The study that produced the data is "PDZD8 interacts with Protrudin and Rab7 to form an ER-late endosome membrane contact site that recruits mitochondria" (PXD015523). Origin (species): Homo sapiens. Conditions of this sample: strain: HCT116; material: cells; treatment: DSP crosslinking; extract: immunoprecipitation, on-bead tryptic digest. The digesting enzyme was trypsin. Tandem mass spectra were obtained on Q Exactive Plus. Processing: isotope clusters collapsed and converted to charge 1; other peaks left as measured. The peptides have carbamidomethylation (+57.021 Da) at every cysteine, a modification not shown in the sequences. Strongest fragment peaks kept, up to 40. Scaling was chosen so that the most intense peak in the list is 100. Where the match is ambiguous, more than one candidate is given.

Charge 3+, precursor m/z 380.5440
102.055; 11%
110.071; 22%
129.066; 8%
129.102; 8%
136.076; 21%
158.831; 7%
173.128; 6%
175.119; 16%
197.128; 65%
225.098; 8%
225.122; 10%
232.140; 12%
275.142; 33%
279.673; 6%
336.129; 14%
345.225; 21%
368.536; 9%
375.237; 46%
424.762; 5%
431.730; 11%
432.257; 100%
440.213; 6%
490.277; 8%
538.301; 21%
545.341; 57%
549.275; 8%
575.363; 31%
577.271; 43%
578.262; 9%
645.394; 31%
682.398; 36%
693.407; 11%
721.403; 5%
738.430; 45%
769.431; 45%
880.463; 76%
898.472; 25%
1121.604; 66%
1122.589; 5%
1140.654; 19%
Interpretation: QLESHLSLGR
Conf.: secure
PTMs: none | Precursor error: +0.6 ppm | Intensity explained: 50% | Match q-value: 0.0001 | Organism: Homo sapiens | Observed mass: 1138.610 Da | Residues the ladder does not order: Q1-L2
Fragment annotation:
E immonium: 102.055
H immonium: 110.071
y(1): 175.119
internal-SH: 225.098
b(2)-NH3: 225.122
y(2): 232.140
y(3): 345.225
y(4): 432.257
b(4)-H2O: 440.213
y(5): 545.341
b(5)-H2O: 577.271
b(5)-NH3: 578.262
y(6): 682.398
y(7): 769.431
y(8)-H2O: 880.463
y(8): 898.472